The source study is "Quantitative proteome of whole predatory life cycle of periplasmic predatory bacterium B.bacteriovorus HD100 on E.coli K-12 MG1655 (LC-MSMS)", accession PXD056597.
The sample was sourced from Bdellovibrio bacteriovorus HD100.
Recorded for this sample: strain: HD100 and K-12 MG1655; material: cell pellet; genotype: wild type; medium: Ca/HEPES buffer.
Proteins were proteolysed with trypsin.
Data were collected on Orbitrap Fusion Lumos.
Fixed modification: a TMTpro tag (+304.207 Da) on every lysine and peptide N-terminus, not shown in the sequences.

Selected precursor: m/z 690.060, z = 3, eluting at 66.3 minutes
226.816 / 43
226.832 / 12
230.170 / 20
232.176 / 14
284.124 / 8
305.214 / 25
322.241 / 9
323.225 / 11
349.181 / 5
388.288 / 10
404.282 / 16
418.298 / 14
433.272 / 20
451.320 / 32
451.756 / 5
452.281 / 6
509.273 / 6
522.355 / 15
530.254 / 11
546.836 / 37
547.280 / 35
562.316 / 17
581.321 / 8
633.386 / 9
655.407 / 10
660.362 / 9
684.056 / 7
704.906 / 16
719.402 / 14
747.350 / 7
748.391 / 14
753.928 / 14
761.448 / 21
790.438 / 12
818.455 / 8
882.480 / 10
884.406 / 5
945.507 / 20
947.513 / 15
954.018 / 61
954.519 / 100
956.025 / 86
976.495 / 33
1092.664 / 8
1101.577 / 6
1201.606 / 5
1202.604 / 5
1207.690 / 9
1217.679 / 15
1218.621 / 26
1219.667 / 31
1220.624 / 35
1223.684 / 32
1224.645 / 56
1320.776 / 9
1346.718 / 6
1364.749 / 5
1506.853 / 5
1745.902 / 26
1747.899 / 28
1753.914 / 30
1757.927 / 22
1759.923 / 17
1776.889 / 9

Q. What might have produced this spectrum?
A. QEWIDKLPTSSR
Match probability: 99%
Also possible: none close

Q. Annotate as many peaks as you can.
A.
* 546.836 = y7^2
* 547.280 = y5
* 976.495 = b5
* 305.214 = cleaved tag
* 761.448 = b7^2
* 433.272 = b1
* 562.316 = b2
* 704.906 = b6^2
* 748.391 = b3
* 753.928 = y10^2
* 530.254 = y5-17
* 1320.776 = y9
* 1207.690 = y8
* 660.362 = y6
* 1092.664 = y7
* 818.455 = y11^2
* 684.056 = precursor-18^3
* 349.181 = y3
* 1506.853 = y10